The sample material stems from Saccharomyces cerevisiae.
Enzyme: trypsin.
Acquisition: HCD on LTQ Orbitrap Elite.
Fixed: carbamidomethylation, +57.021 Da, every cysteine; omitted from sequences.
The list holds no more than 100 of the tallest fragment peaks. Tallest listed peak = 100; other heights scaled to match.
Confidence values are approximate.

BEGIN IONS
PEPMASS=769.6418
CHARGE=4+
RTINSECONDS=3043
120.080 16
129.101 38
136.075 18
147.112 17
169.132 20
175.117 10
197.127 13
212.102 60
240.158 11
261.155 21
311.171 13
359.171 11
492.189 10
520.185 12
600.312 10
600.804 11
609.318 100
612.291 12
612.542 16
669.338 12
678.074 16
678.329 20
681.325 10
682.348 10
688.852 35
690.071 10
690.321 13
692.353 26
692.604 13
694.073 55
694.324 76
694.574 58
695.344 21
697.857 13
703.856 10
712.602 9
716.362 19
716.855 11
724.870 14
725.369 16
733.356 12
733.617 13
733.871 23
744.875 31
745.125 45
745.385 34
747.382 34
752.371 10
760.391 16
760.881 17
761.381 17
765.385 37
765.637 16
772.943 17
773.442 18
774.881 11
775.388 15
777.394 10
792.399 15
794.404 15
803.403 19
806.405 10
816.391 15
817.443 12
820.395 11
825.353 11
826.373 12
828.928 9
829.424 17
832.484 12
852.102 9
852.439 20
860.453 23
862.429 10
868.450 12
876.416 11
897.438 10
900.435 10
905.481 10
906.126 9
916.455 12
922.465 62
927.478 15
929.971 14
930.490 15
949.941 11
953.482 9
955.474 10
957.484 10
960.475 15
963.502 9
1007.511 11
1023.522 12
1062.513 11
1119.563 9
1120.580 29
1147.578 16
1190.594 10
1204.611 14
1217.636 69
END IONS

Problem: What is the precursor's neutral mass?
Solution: Using (m/z − 1.00728) × 4, the mass is 3074.538 Da.

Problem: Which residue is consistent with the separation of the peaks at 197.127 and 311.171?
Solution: The match is asparagine (N): gap 114.044, residue mass 114.043.

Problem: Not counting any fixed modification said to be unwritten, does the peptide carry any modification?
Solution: No reportable modification.

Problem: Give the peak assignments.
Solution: 147.112 = y1, 261.155 = y2, 747.382 = y6, 860.453 = y7, 1023.522 = y8, 1120.580 = y9, 1217.636 = y10, 609.318 = y10 2+, 868.450 = y14 2+, 1147.578 = y19 2+, 765.385 = y19 3+, 852.102 = y21 3+, 922.465 = y23 3+, 960.475 = y24 3+, 744.875 = y25 4+, 197.127 = b2, 311.171 = b3, 669.338 = b6, 953.482 = b9, 792.399 = b14 2+, 929.971 = b16 2+, 906.126 = b23 3+, 129.101 = y1-H2O, 600.312 = y10-H2O 2+, 600.804 = y10-NH3 2+, 169.132 = a2, 359.171 = internal PNF, 120.080 = imm F, 136.075 = imm Y, 745.125 = y25 4+ isotope, 852.439 = y21 3+ isotope

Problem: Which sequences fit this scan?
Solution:
1. VPNPNFLGNCNIKDFKPPYIYSHVNK (0.99)